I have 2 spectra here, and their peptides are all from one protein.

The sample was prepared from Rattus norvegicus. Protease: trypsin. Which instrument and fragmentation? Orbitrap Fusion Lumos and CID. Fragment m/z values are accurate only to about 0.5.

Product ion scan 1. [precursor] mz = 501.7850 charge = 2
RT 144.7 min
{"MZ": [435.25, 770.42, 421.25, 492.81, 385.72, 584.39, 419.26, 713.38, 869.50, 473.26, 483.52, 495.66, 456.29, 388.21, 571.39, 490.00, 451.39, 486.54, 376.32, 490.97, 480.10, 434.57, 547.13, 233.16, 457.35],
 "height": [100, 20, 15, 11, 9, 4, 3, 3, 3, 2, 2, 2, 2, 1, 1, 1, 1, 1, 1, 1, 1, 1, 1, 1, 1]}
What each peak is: 419.26 = y4, 584.39 = b3 +[TMT6plex]-ILQ, 713.38 = b4 +E, 770.42 = b5 +G, 869.50 = b6 +V, 492.81 = precursor-H2O 2+
Peptide: [TMT6plex]-ILQEGVD
Match confidence: very strong

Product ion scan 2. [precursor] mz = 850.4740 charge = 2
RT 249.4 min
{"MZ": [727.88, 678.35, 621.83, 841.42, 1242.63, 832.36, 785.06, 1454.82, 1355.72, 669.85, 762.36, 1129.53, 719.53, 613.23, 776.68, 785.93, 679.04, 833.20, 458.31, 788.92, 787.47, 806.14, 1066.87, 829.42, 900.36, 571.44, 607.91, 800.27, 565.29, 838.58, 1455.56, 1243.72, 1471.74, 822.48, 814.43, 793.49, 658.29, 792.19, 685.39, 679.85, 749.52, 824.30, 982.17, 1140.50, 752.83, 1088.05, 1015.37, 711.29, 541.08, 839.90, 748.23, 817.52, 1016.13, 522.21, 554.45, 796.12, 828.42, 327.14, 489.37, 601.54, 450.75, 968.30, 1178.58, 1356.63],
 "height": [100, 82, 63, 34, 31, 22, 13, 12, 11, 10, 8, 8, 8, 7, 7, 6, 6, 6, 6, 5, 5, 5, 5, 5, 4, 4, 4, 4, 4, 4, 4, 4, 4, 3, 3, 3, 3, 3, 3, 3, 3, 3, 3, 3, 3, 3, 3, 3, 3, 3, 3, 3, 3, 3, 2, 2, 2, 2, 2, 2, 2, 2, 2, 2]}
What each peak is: 458.31 = y4, 685.39 = y6 +NI, 658.29 = b4, 787.47 = b5 +E, 900.36 = b6 +I, 1015.37 = b7 +D, 1242.63 = b9 +NI, 1355.72 = b10 +L, 1454.82 = b11 +V, 327.14 = y3-H2O, 1129.53 = b8 or y10, 841.42 = precursor-H2O 2+
Peptide: [TMT6plex]-NLNSEIDNILVNL
Match confidence: very strong

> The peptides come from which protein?
Trifunctional enzyme subunit alpha, mitochondrial (Hadha, Q64428).

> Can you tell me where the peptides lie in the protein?
ILQEGVD (561-567), NLNSEIDNILVNL (647-659).

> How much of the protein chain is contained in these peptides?
Of the 763 residues in the protein, the peptides cover 20, or 3%.